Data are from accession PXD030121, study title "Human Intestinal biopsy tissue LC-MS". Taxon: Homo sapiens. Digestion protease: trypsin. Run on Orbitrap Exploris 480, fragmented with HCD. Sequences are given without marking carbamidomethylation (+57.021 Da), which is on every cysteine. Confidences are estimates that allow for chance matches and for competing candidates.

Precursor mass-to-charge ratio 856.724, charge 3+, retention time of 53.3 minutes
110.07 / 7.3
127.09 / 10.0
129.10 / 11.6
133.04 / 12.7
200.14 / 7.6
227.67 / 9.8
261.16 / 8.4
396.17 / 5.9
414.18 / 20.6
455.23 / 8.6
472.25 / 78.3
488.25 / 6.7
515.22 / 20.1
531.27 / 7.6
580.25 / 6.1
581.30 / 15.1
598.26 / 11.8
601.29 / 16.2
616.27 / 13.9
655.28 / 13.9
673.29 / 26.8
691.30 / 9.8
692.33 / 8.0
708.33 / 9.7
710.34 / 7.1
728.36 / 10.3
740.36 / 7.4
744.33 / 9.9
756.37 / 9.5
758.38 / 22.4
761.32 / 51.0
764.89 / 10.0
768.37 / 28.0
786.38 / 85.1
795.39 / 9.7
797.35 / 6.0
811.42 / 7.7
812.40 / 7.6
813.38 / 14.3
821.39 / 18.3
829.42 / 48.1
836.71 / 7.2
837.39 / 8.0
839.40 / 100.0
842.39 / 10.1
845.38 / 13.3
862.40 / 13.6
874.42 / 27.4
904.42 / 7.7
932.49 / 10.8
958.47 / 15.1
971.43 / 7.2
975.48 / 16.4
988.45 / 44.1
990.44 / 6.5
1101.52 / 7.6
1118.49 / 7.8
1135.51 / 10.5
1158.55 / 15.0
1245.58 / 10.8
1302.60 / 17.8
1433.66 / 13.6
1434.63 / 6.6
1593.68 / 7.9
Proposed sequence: KDSSLCK(+43.01)LCMGSGLNLCEPNNK
Conf.: highly likely
Formula: C102H174N32O37S4 | Monoisotopic mass: 2567.1600 Da | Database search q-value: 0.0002 | Source protein: Serotransferrin (TF, P02787) | Protein positions: 509-530 | Residues the ladder does not order: K1-L5, P19-N20, N21-K22
Ion assignments:
129.10,y1-H2O
133.04,imm. C(cam)
261.16,y2
455.23,y4-NH3
472.25,y4
488.25,b8^2
531.27,b5
601.29,y5
673.29,b6-H2O
691.30,b6
708.33,y13-H2O^2
761.32,y6
797.35,y14^2
845.38,b7-NH3
862.40,b7
874.42,y7
904.42,b16^2
958.47,b8-NH3
971.43,y8-NH3
975.48,b8
988.45,y8
1101.52,y9
1118.49,b9-NH3
1135.51,b9
1158.55,y10
1245.58,y11
1302.60,y12
1433.66,y13
1593.68,y14